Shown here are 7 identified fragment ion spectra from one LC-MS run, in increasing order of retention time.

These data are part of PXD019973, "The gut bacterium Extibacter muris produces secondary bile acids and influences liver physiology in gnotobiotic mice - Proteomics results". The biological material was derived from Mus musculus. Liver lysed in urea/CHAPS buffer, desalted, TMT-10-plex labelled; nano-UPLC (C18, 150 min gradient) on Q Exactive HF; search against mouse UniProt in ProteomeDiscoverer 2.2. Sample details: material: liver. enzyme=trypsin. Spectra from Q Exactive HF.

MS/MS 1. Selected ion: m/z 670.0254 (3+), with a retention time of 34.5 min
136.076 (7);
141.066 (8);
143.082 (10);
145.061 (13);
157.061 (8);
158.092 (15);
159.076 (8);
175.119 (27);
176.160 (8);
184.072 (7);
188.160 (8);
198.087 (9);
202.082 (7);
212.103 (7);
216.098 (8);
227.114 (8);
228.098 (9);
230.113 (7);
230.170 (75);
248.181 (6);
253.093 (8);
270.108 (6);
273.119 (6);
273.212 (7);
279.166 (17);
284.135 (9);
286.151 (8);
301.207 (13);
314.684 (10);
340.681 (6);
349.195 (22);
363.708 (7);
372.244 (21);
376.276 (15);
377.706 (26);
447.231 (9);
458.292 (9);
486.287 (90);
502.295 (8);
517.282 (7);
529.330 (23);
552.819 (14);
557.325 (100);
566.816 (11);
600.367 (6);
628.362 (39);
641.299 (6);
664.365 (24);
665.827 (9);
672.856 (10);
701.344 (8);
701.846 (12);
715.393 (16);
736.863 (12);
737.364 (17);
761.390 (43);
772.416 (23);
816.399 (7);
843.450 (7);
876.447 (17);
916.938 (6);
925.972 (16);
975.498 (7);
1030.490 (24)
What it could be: {"(+229.16)-GTEK(+229.16)EEPDC(+57.02)QK(+229.16)": "probable, 90%"}
Elemental formula: C76[13C]12H145N18[15N]3O29S
Calculated mass: 2007.0551 Da
Taxon: Mus musculus
Annotated peaks:
| m/z | ion |
|---|---|
| 230.170 | intact tag |
| 664.365 | y(3) |
| 876.447 | y(5) |
| 376.276 | y(1) |
| 566.816 | b(6)^2+ |
| 672.856 | b(8)^2+ |
| 502.295 | b(5)^2+ |
| 517.282 | b(3) |

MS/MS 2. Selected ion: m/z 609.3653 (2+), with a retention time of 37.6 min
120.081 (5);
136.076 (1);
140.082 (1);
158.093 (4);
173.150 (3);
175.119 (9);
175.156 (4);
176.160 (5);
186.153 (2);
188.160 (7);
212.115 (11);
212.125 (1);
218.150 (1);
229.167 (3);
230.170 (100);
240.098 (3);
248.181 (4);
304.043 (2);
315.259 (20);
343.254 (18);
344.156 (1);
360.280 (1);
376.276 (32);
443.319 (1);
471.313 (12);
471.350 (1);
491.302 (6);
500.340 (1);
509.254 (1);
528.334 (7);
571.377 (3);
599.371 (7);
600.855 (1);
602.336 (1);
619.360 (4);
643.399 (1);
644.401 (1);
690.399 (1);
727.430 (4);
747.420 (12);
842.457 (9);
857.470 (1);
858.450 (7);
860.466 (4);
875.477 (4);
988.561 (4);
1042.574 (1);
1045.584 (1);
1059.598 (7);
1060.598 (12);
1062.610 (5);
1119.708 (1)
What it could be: {"(+229.16)-IQGAQDK(+229.16)": "confident, 99%"}
Elemental formula: C47[13C]8H94N12[15N]2O16
Calculated mass: 1216.7181 Da
Taxon: Mus musculus
Annotated peaks:
| m/z | ion |
|---|---|
| 230.170 | intact tag |
| 376.276 | y(1) |
| 315.259 | a(1) |
| 343.254 | b(1) |
| 471.313 | b(2) |
| 747.420 | y(5) |
| 842.457 | b(6) |
| 528.334 | b(3) |
| 599.371 | b(4) |
| 858.450 | y(6)-NH3 |
| 491.302 | y(2) |
| 619.360 | y(3) |
| 727.430 | b(5) |
| 875.477 | y(6) |
| 571.377 | a(4) |
| 500.340 | a(3) |
| 857.470 | y(6)-H2O |
| 602.336 | y(3)-NH3 |
| 443.319 | a(2) |
| 690.399 | y(4) |
| 600.855 | precursor-NH3^2+ |

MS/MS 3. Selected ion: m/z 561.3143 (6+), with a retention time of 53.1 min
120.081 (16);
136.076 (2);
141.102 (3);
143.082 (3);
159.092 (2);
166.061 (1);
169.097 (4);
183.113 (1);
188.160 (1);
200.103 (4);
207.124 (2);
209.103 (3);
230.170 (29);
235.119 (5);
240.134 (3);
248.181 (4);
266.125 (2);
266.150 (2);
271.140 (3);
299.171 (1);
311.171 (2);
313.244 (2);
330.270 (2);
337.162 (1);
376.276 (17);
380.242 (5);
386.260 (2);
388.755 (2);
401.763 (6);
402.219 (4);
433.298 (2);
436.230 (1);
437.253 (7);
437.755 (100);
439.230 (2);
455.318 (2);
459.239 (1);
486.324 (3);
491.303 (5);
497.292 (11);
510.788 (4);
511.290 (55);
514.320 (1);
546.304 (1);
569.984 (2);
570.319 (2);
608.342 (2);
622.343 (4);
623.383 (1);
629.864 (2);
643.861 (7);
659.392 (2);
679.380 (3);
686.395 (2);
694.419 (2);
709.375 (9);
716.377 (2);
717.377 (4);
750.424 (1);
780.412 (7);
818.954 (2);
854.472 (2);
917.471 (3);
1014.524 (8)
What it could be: {"(+229.16)-GDK(+229.16)DFPPAAAQVAHQK(+229.16)PHASMDK(+229.16)": "confident, 99%"}
Elemental formula: C138[13C]16H244N36[15N]4O41S
Calculated mass: 3361.8377 Da
Taxon: Mus musculus
Annotated peaks:
| m/z | ion |
|---|---|
| 437.755 | b(4)^2+ |
| 511.290 | b(5)^2+ |
| 230.170 | intact tag |
| 376.276 | y(1) |
| 120.081 | imm. F |
| 709.375 | y(4) |
| 1014.524 | y(7) |
| 643.861 | b(8)^2+ |
| 780.412 | y(5) |
| 491.303 | y(2) |
| 380.242 | b(3)^2+ |
| 235.119 | int. PH |
| 200.103 | int. AQ |
| 402.219 | b(2) |
| 169.097 | int. PA |
| 622.343 | y(3) |
| 209.103 | int. AH |
| 240.134 | int. PAA |
| 679.380 | b(9)^2+ |
| 917.471 | y(6) |
| 486.324 | int. QK(+229.16) |
| 141.102 | int. PA-CO |
| 271.140 | int. AAQ |
| 143.082 | int. AA |
| 455.318 | int. K(+229.16)P |
| 686.395 | y(8)^2+ |
| 608.342 | b(7)^2+ |
| 266.125 | int. HQ |
| 570.319 | y(11)^3+ iso1 |
| 266.150 | int. PPA |
| 207.124 | int. PH-CO |
| 569.984 | y(11)^3+ |
| 818.954 | y(10)^2+ |
| 854.472 | y(11)^2+ |
| 311.171 | int. PAAA |
| 694.419 | int. AHQK(+229.16) |
| 439.230 | int. PAAAQ |
| 436.230 | int. QVAH |
| 337.162 | int. AHQ |
| 299.171 | int. AQV |
| 750.424 | y(9)^2+ |
| 459.239 | y(6)^2+ |
| 623.383 | int. HQK(+229.16) |
| 546.304 | y(10)^3+ |

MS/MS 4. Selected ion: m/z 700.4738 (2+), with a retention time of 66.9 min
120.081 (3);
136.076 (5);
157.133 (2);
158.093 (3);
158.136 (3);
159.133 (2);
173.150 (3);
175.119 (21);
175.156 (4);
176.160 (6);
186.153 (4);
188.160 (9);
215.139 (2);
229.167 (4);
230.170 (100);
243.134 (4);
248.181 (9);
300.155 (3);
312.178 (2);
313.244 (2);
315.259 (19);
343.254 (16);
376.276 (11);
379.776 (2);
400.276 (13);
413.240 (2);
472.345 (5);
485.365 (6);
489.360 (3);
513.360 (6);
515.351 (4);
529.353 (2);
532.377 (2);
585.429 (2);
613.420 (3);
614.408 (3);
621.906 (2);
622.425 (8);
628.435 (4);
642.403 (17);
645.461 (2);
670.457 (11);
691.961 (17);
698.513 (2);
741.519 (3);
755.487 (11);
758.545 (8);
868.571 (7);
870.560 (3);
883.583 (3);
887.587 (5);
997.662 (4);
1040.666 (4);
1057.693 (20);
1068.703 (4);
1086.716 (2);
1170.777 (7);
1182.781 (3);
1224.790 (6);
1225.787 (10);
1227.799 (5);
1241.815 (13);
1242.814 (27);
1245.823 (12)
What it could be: {"(+229.16)-IGIEIIK(+229.16)R": "confident, 99%"}
Elemental formula: C59[13C]8H120N14[15N]2O15
Calculated mass: 1398.9328 Da
Taxon: Mus musculus
Annotated peaks:
| m/z | ion |
|---|---|
| 230.170 | intact tag |
| 175.119 | y(1) |
| 1057.693 | y(7) |
| 315.259 | a(1) |
| 691.961 | precursor-NH3^2+ |
| 642.403 | b(4) |
| 343.254 | b(1) |
| 400.276 | b(2) |
| 755.487 | b(5) |
| 758.545 | y(4) |
| 868.571 | b(6) |
| 485.365 | a(3) |
| 513.360 | b(3) |
| 887.587 | y(5) |
| 515.351 | y(2)-NH3 |
| 1040.666 | y(7)-NH3 |
| 628.435 | y(3)-NH3 |
| 870.560 | y(5)-NH3 |
| 300.155 | int. GIE |
| 613.420 | b(7)^2+ |
| 614.408 | a(4) |
| 158.093 | y(1)-NH3 |
| 741.519 | y(4)-NH3 |
| 645.461 | y(3) |
| 379.776 | y(4)^2+ |
| 532.377 | y(2) |
| 413.240 | int. GIEI |
| 529.353 | y(7)^2+ |

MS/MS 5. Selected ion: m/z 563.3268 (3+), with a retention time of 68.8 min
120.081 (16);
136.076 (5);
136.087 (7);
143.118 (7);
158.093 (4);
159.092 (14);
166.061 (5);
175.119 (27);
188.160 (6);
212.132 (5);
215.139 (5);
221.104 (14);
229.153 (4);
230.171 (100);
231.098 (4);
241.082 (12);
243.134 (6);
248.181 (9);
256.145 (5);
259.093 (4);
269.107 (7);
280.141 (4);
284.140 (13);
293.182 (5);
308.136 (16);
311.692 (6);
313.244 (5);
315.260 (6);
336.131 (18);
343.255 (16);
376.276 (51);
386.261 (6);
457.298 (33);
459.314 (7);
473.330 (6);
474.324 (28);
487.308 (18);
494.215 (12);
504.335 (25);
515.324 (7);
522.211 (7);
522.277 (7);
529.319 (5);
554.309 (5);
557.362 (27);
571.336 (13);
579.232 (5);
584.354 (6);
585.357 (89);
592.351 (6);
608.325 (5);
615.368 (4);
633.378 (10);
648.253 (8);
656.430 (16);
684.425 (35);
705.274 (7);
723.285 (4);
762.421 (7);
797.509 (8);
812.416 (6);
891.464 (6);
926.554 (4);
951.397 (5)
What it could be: {"(+229.16)-LNQVLEEEQK(+229.16)": "confident, 99%"}
Elemental formula: C68[13C]8H128N16[15N]2O24
Calculated mass: 1686.9558 Da
Taxon: Mus musculus
Annotated peaks:
| m/z | ion |
|---|---|
| 230.171 | intact tag |
| 585.357 | b(3) |
| 376.276 | y(1) |
| 684.425 | b(4) |
| 457.298 | b(2) |
| 557.362 | a(3) |
| 504.335 | y(2) |
| 487.308 | y(2)-NH3 |
| 343.255 | b(1) |
| 656.430 | a(4) |
| 241.082 | int. EE-H2O |
| 633.378 | y(3) |
| 797.509 | b(5) |
| 762.421 | y(4) |
| 315.260 | a(1) |
| 243.134 | int. LE |
| 891.464 | y(5) |
| 215.139 | int. LE-CO |
| 926.554 | b(6) |
| 231.098 | int. EE-CO |
| 615.368 | y(3)-H2O |
| 259.093 | int. EE |

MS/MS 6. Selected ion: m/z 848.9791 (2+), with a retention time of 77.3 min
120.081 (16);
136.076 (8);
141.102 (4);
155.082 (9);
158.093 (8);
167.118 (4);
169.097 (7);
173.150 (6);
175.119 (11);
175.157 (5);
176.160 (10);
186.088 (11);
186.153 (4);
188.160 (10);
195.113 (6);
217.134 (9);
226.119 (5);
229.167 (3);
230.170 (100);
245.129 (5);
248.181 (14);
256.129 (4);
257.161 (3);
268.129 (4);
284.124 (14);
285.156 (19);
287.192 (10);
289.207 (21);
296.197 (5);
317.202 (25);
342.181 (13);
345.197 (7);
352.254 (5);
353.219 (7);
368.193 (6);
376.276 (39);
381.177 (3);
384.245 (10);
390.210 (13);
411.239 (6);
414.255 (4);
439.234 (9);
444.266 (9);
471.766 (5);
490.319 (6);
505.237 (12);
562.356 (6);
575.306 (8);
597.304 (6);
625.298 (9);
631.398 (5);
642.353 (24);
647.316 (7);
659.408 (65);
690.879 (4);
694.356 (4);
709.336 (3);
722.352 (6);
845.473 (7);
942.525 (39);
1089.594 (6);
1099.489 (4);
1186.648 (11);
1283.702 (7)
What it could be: {"(+229.16)-SPPPFPGEPWK(+229.16)": "confident, 99%"}
Elemental formula: C77[13C]8H123N15[15N]2O19
Calculated mass: 1695.9390 Da
Taxon: Mus musculus
Annotated peaks:
| m/z | ion |
|---|---|
| 230.170 | intact tag |
| 659.408 | y(3) |
| 942.525 | y(6) |
| 376.276 | y(1) |
| 317.202 | b(1) |
| 642.353 | y(9)^2+ |
| 289.207 | a(1) |
| 120.081 | imm. F |
| 284.124 | int. PGE |
| 342.181 | int. PPF |
| 1186.648 | y(8) |
| 439.234 | int. PPPF |
| 625.298 | int. PPFPGE |
| 1283.702 | y(9) |
| 845.473 | y(5) |
| 562.356 | y(2) |
| 1089.594 | y(7) |
| 471.766 | y(6)^2+ |
| 414.255 | b(2) |
| 690.879 | y(10)^2+ |
| 381.177 | int. PGEP |

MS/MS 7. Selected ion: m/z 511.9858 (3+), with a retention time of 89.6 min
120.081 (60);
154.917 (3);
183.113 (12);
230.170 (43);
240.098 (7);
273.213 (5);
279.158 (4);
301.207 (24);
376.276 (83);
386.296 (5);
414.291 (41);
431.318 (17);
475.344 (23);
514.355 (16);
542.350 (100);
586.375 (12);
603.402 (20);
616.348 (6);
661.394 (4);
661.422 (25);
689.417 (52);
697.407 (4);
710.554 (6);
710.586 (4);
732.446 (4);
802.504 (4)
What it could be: {"(+229.16)-ALQFLEQVK(+229.16)": "confident, 99%"}
Elemental formula: C66[13C]8H122N14[15N]2O18
Calculated mass: 1532.9332 Da
Taxon: Mus musculus
Annotated peaks:
| m/z | ion |
|---|---|
| 542.350 | b(3) |
| 376.276 | y(1) |
| 120.081 | imm. F |
| 689.417 | b(4) |
| 230.170 | intact tag |
| 414.291 | b(2) |
| 661.422 | a(4) |
| 301.207 | b(1) |
| 475.344 | y(2) |
| 603.402 | y(3) |
| 514.355 | a(3) |
| 586.375 | y(3)-NH3 |
| 386.296 | a(2) |
| 273.213 | a(1) |
| 732.446 | y(4) |
| 802.504 | b(5) |